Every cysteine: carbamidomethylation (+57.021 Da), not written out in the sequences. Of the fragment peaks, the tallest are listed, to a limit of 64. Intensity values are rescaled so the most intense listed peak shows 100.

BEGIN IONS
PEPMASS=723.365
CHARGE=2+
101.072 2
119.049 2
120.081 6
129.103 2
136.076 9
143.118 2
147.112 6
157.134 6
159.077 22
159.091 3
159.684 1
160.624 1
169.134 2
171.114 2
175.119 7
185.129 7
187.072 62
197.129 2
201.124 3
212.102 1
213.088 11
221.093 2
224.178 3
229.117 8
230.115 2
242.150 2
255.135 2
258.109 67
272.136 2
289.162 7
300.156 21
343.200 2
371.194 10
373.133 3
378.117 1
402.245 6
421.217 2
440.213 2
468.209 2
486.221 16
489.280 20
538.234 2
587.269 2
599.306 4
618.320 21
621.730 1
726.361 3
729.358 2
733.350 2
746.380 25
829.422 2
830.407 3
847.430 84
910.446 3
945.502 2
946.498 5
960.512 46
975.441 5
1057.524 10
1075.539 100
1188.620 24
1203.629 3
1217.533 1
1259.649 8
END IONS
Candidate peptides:
1. DAALDITQESINR (0.99)
Modifications: none
Molecular formula: C59H100N18O24
Share of listed intensity explained: 86%
Protein's organism: Verticillium dahliae
Measured neutral mass: 1444.715 Da
Assigned peaks: 175.119 -> y(1), 289.162 -> y(2), 402.245 -> y(3), 489.280 -> y(4), 618.320 -> y(5), 746.380 -> y(6), 847.430 -> y(7), 960.512 -> y(8), 1075.539 -> y(9), 1188.620 -> y(10), 1259.649 -> y(11), 187.072 -> b(2), 258.109 -> b(3), 371.194 -> b(4), 486.221 -> b(5), 599.306 -> b(6), 272.136 -> y(2)-NH3, 729.358 -> y(6)-NH3, 829.422 -> y(7)-H2O, 830.407 -> y(7)-NH3, 1057.524 -> y(9)-H2O, 468.209 -> b(5)-H2O, 159.077 -> a(2), 230.115 -> a(3), 343.200 -> a(4), 157.134 -> int. AL-CO, 185.129 -> int. AL, 201.124 -> int. SI, 229.117 -> int. LD, 300.156 -> int. ALD, 101.072 -> immonium Q

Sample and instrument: The sample analysed here came from Verticillium dahliae JR2. Experimental condition: strain: JR2; material: mycelium; medium: potato dextrose medium; time: 72 h growth; extract: GFP-Trap affinity pull-down. Proteins were subjected to digestion with trypsin. The mass spectrometer was Q Exactive HF. Where isotope peaks gave a fragment's charge, it was converted to its singly charged m/z.